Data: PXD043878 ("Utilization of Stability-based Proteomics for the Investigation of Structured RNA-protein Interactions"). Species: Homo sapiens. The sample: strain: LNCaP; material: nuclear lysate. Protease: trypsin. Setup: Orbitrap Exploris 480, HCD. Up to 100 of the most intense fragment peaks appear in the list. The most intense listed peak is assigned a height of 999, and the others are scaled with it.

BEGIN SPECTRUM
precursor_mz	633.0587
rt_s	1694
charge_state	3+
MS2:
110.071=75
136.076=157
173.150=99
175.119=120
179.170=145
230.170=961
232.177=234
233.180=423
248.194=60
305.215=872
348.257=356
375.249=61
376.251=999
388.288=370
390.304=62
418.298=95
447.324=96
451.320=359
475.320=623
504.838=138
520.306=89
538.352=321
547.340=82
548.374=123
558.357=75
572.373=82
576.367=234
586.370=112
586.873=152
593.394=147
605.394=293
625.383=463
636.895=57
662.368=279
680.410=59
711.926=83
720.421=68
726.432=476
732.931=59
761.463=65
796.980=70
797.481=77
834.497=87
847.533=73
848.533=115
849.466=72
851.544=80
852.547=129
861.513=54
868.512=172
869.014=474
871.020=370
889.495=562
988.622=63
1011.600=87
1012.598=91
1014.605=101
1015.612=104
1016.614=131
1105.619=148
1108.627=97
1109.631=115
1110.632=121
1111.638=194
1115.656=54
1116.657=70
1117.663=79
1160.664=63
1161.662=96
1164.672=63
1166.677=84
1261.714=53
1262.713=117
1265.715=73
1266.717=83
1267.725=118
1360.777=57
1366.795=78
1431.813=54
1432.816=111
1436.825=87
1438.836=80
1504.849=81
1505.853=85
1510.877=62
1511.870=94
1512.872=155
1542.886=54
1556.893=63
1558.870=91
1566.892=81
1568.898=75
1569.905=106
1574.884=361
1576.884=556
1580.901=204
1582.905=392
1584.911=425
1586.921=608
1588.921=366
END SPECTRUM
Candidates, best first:
1) (+304.21)-AVTK(+304.21)YTSSK(+304.21), probability 0.99
Modified residues: a TMTpro tag on the N-terminus, a TMTpro tag on K4 and a TMTpro tag on K9
Error: +2.1 ppm
Intensity explained: 35%
Bond coverage: 8 of 8
Precursor neutral mass: 1896.154 Da
Order not fixed by the main ion series: none
Fragment matches: {"b1": 376.251, "cleaved tag": 305.215, "b2": 475.320, "y5": 889.495, "y4": 726.432, "y3": 625.383, "y1": 451.320, "a1": 348.257, "y2": 538.352, "b3": 576.367, "immonium Y": 136.076, "b5++ M+1": 586.873, "b4++": 504.838, "a3": 548.374, "b5++": 586.370, "a2": 447.324, "y7++": 711.926, "b3-H2O": 558.357, "y8++": 761.463, "b7++": 680.410, "b6++": 636.895}